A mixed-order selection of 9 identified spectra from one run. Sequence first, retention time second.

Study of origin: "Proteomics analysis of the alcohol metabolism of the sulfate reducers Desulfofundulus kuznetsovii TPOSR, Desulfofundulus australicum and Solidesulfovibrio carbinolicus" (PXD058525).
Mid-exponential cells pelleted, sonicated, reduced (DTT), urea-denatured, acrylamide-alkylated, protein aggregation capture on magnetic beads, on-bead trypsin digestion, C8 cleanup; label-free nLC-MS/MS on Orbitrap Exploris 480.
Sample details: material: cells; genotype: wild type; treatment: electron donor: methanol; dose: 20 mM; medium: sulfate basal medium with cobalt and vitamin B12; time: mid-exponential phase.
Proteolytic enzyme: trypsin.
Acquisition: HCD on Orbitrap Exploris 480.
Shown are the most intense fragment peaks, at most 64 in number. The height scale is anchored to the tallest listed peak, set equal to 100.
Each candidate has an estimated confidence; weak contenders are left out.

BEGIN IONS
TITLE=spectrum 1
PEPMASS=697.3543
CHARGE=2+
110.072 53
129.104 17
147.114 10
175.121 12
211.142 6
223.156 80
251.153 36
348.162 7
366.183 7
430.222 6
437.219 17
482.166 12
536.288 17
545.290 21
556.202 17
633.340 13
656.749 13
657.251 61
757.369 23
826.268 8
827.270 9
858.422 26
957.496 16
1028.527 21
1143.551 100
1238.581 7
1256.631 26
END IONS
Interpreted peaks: {"1143.551": "y11", "223.156": "a2", "110.072": "immonium H", "251.153": "b2", "858.422": "y8", "1256.631": "y12", "757.369": "y7", "1028.527": "y10", "545.290": "y5", "437.219": "b4", "536.288": "b5", "957.496": "y9", "175.121": "y1", "348.162": "b3-H2O", "366.183": "b3"}
Sequence: HIDAVTPDMAAPR, probability 0.99
RT: 18.3 min

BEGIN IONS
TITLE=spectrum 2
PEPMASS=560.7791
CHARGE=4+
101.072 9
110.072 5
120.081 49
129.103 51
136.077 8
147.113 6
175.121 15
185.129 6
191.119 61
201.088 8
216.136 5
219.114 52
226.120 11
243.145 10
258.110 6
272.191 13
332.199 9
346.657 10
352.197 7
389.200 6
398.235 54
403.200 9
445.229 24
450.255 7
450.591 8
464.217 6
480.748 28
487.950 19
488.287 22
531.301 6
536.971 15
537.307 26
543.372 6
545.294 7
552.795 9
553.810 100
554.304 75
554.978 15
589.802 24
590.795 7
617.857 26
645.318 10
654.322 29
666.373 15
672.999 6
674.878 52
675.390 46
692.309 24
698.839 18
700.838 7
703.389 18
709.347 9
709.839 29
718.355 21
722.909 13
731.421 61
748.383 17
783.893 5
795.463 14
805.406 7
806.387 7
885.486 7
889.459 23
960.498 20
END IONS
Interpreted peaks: {"129.103": "y1-H2O", "120.081": "immonium F", "654.322": "y12^2", "709.839": "y13-NH3^2", "480.748": "y9^2", "445.229": "y8^2", "589.802": "y11^2", "692.309": "b6", "889.459": "y8", "718.355": "y13^2", "960.498": "y9", "703.389": "y6", "645.318": "y12-H2O^2", "346.657": "b6^2", "403.200": "b7^2", "101.072": "immonium Q", "709.347": "y13-H2O^2", "352.197": "y6^2", "464.217": "b4", "147.113": "y1", "258.110": "int. AGE", "216.136": "b2"}
Sequence: SKTM(+15.99)NNLQEAFAGESQANRK, probability 0.99
RT: 17.1 min

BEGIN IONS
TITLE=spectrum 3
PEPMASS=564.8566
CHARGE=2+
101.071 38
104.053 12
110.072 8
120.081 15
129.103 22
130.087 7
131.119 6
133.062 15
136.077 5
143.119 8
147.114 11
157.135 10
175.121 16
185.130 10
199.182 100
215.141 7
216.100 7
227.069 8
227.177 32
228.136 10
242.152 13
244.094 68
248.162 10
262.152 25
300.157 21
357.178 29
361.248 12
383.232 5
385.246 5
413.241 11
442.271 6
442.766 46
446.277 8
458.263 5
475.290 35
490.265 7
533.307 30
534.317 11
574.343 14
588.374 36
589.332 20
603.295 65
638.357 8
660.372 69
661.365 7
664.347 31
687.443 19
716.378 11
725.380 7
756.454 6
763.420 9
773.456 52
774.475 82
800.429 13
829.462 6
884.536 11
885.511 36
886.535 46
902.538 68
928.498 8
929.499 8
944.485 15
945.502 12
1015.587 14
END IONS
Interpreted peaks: {"199.182": "a2", "774.475": "y7", "902.538": "y8", "442.766": "y8-H2O^2", "101.071": "immonium Q", "885.511": "y8-NH3", "588.374": "y5", "475.290": "y4", "227.177": "b2", "129.103": "y1-H2O", "687.443": "y6", "361.248": "y3", "147.114": "y1", "248.162": "y2", "130.087": "y1-NH3", "442.271": "b4", "458.263": "y4-NH3"}
Sequence: LLQSVINLTK, probability 0.99
Probable co-eluting peptide: DQLIAVIDSR/2 at m/z 565.32, with y1 175.121, b2 244.094, y2 262.152, b3 357.178, y4 490.265, y5 589.332, y6 660.372, y7 773.456, y8 886.535
RT: 30.0 min

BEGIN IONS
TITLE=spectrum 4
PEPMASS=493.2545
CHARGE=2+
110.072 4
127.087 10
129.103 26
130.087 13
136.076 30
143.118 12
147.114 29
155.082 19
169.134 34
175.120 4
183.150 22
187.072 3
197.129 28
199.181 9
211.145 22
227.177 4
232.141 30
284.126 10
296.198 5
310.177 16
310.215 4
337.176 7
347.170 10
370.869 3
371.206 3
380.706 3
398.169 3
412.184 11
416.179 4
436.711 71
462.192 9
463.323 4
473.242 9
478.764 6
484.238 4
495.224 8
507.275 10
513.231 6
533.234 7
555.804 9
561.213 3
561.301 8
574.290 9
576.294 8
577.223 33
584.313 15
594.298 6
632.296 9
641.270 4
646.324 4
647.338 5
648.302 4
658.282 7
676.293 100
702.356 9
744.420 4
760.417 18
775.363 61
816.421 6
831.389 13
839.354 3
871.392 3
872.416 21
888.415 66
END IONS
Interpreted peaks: {"676.293": "y6", "436.711": "y8^2", "775.363": "y7", "169.134": "int. PV-CO", "577.223": "y5", "232.141": "y2", "197.129": "int. PV", "183.150": "a2", "211.145": "b2", "872.416": "y8", "347.170": "y3", "462.192": "y4", "658.282": "y6-H2O", "296.198": "int. PVV", "175.120": "y1", "310.215": "b3"}
Sequence: LPVVDDDGR, probability 0.99
RT: 17.4 min

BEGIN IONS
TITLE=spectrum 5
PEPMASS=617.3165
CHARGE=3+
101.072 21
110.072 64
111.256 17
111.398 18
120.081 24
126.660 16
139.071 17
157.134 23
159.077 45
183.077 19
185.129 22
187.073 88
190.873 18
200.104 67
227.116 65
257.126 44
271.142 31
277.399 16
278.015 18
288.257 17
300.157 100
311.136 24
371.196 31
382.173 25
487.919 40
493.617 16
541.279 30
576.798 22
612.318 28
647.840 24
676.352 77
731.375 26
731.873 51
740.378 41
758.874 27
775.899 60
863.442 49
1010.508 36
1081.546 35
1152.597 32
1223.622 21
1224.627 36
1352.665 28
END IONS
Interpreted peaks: {"300.157": "b3", "187.073": "b2", "676.352": "y13^2", "200.104": "int. AQ", "227.116": "y2", "110.072": "immonium H", "775.899": "y15^2", "731.873": "y14-NH3^2", "863.442": "y7", "159.077": "a2", "257.126": "int. AQG", "740.378": "y14^2", "1010.508": "y8", "1081.546": "y9", "1152.597": "y10", "271.142": "int. GAAA", "371.196": "b4", "541.279": "y9^2", "612.318": "y11^2", "731.375": "y14-H2O^2", "647.840": "y12^2", "120.081": "immonium F", "157.134": "int. AI-CO", "576.798": "y10^2", "185.129": "int. AI", "1223.622": "y11", "101.072": "immonium Q"}
Sequence: DAIAQGAAAAFFKDVFHA, probability 0.99
RT: 49.6 min

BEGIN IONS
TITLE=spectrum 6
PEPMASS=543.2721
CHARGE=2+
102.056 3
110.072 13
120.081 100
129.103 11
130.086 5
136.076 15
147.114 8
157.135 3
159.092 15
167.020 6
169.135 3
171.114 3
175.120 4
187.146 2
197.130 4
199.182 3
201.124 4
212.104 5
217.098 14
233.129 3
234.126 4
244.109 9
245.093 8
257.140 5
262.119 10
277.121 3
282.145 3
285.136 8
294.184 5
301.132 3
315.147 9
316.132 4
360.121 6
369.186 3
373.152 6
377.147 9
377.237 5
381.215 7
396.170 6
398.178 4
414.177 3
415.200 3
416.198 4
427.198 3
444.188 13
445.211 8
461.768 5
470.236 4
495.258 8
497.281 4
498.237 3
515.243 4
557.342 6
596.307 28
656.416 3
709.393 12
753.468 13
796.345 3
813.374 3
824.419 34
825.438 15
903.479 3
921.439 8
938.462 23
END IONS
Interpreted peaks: {"120.081": "immonium F", "824.419": "y7", "596.307": "y5", "938.462": "y8", "709.393": "y6", "129.103": "y1-H2O", "262.119": "b2", "377.147": "b3", "244.109": "b2-H2O", "147.114": "y1", "245.093": "b2-NH3", "495.258": "y4", "921.439": "y8-NH3", "381.215": "y3", "360.121": "b3-NH3", "130.086": "y1-NH3", "294.184": "y2", "234.126": "a2"}
Sequence: FNDLTNSFK, probability 0.99
RT: 24.7 min

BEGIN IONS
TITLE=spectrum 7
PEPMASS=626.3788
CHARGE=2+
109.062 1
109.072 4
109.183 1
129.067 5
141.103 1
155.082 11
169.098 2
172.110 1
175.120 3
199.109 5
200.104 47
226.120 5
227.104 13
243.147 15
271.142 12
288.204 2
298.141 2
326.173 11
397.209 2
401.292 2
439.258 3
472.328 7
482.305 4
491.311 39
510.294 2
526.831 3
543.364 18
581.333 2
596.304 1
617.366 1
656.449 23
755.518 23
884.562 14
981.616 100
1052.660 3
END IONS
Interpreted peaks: {"981.616": "y9", "200.104": "b3", "491.311": "y9^2", "755.518": "y7", "656.449": "y6", "543.364": "y5", "243.147": "a4", "884.562": "y8", "227.104": "int. PE", "271.142": "b4", "326.173": "int. PEV", "472.328": "y4", "129.067": "b2", "199.109": "int. PE-CO", "482.305": "y9-H2O^2", "1052.660": "y10", "526.831": "y10^2", "439.258": "int. PEVI", "175.120": "y1", "581.333": "int. PEVIAA", "401.292": "y3", "169.098": "int. AP", "397.209": "int. APEV", "298.141": "int. APE", "510.294": "int. PEVIA", "288.204": "y2", "596.304": "b7", "172.110": "a3", "141.103": "int. AP-CO"}
Sequence: AGAAPEVIAAILR, probability 0.99
RT: 40.0 min

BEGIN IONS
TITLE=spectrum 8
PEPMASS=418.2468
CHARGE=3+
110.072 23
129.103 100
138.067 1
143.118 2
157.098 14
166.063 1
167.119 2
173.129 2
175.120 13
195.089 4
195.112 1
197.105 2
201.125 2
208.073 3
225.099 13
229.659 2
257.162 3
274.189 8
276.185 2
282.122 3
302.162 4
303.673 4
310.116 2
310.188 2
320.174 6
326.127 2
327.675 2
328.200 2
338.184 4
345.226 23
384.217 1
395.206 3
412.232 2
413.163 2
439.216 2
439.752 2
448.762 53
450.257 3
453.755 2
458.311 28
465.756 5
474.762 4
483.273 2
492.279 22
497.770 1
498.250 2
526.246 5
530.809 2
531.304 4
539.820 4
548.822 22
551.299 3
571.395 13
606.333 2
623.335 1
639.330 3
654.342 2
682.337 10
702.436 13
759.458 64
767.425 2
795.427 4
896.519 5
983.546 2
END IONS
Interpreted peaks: {"129.103": "a2", "759.458": "y7", "448.762": "y8^2", "458.311": "y4", "345.226": "y3", "110.072": "immonium H", "548.822": "y10^2", "492.279": "y9^2", "157.098": "b2", "225.099": "int. SH", "702.436": "y6", "571.395": "y5", "175.120": "y1", "682.337": "b7", "274.189": "y2", "320.174": "int. LSH-H2O", "896.519": "y8", "195.089": "int. HG", "795.427": "b8", "338.184": "int. LSH", "539.820": "y10-H2O^2", "551.299": "b6", "257.162": "y2-NH3", "282.122": "int. SHG", "395.206": "int. LSHG", "328.200": "y3-NH3", "173.129": "int. LS-CO", "197.105": "int. SH-CO", "483.273": "y9-H2O^2", "654.342": "a7", "229.659": "y4^2", "413.163": "int. SHGM", "201.125": "int. LS", "983.546": "y9", "439.216": "int. HGMI", "326.127": "int. HGM", "530.809": "b11-H2O^2", "767.425": "a8"}
Sequence: GVLSHGMILAVR, probability 0.99
RT: 26.6 min

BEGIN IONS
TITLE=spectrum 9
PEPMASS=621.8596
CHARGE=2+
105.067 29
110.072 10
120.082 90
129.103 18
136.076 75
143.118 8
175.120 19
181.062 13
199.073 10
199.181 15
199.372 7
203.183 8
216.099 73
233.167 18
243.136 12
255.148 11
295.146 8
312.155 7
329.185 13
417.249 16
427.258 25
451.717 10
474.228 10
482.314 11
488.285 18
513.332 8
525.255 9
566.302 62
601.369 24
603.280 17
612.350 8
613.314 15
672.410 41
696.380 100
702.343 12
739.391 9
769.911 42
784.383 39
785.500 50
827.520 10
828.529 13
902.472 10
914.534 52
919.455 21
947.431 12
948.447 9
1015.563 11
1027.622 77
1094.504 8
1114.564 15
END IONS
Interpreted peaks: {"1027.622": "y9", "216.099": "b2", "914.534": "y8", "785.500": "y7", "672.410": "y6", "427.258": "int. LELA", "601.369": "y5", "175.120": "y1", "488.285": "y4", "417.249": "y3", "329.185": "b3", "199.073": "b2-NH3", "312.155": "b3-NH3"}
Sequence: SQLELALALER, probability 0.99
RT: 34.5 min